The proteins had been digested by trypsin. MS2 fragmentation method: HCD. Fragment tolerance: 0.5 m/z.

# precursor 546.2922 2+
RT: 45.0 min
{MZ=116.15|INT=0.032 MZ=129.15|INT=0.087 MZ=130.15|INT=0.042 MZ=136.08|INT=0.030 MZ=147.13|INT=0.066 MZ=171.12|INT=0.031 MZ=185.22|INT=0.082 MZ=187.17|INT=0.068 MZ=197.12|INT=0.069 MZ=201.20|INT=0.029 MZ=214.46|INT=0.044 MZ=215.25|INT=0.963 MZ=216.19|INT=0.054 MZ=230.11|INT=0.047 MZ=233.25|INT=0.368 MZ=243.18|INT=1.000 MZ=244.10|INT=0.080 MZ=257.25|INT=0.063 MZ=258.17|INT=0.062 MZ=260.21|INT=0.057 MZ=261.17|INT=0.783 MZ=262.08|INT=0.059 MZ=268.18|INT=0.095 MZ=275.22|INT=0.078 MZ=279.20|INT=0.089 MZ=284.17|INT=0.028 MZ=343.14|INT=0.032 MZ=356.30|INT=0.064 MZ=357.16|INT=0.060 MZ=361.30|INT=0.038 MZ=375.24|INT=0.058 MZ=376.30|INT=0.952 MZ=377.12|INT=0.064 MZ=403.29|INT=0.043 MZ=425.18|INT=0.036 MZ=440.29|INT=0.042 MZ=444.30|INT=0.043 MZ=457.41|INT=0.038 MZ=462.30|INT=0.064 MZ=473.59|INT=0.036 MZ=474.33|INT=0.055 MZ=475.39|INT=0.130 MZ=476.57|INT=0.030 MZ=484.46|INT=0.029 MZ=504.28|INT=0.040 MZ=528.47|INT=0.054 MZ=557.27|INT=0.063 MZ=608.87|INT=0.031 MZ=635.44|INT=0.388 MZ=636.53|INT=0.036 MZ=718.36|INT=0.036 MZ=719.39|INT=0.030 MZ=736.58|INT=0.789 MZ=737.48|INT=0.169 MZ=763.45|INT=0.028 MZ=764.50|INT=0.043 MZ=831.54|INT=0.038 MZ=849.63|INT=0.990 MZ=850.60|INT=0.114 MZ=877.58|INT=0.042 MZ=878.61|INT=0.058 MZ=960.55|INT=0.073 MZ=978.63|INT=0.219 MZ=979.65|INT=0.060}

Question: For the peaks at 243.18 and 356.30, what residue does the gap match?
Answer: The residue mass of leucine or isoleucine (L/I) is 113.08, which matches the gap of 113.12.

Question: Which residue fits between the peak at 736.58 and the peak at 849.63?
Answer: Difference 113.05, in line with leucine or isoleucine (L/I) (residue mass 113.08).

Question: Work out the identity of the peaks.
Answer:
147.13	y1 +K
275.22	y2 +Q
376.30	y3 +T
475.39	y4 +V
635.44	y5 +C[Carbamidomethyl]
736.58	y6 +T
849.63	y7 +I
978.63	y8 +E
243.18	b2 +LE
356.30	b3 +I
129.15	y1-H2O
257.25	y2-H2O
718.36	y6-H2O
831.54	y7-H2O
960.55	y8-H2O
215.25	a2
377.12	y3 isotope
476.57	y4 isotope
636.53	y5 isotope
737.48	y6 isotope
850.60	y7 isotope
979.65	y8 isotope

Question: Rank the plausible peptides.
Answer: LEITC[Carbamidomethyl]VTQK 99%

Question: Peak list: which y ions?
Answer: y1, y2, y3, y4, y5, y6, y7 and y8.

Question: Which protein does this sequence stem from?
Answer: YbjN domain-containing protein (DR_1245, Q9RUY5), residues 72 to 80.